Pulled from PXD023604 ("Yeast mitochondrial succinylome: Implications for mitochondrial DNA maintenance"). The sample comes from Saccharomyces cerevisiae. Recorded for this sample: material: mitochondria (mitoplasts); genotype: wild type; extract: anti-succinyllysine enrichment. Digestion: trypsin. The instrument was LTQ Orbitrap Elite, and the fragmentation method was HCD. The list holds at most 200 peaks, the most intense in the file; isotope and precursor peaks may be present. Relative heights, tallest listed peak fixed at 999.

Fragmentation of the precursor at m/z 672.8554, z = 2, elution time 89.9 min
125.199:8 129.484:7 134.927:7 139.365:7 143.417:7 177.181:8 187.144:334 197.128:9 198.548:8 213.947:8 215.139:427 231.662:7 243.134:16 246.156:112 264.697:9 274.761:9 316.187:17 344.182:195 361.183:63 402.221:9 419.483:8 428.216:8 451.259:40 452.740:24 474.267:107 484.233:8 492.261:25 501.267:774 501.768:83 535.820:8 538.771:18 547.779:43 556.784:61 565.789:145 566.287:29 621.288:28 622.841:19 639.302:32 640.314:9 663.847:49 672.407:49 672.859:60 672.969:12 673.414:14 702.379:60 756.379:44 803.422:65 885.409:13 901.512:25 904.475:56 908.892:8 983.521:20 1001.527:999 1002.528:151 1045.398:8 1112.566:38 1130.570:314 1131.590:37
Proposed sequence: TLEPTTK(+100.02)LDAR 99%
PTMs: succinylation on K7
Molecular formula: C57H97N15O22
Theoretical neutral mass: 1343.6933 Da
Share of listed intensity explained: 90%
Cleavages seen: 8 of 10
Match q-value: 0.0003
Species: Saccharomyces cerevisiae
Order not shown by the fragments: T1-L2, A10-R11
Annotation: 246.156 y2; 361.183 y3; 474.267 y4; 702.379 y5; 803.422 y6; 402.221 y6(2+); 904.475 y7; 452.740 y7(2+); 1001.527 y8; 501.267 y8(2+); 1130.570 y9; 565.789 y9(2+); 215.139 b2; 344.182 b3; 983.521 y8-18; 492.261 y8-18(2+); 1112.566 y9-18; 556.784 y9-18(2+); 197.128 b2-18; 187.144 a2; 316.187 a3; 663.847 p-18(2+); 672.859 p(2+); 243.134 int LE; 756.379 int PTTK(+100.02)LD; 501.768 y8(2+) iso1; 566.287 y9(2+) iso1; 1002.528 y8 iso1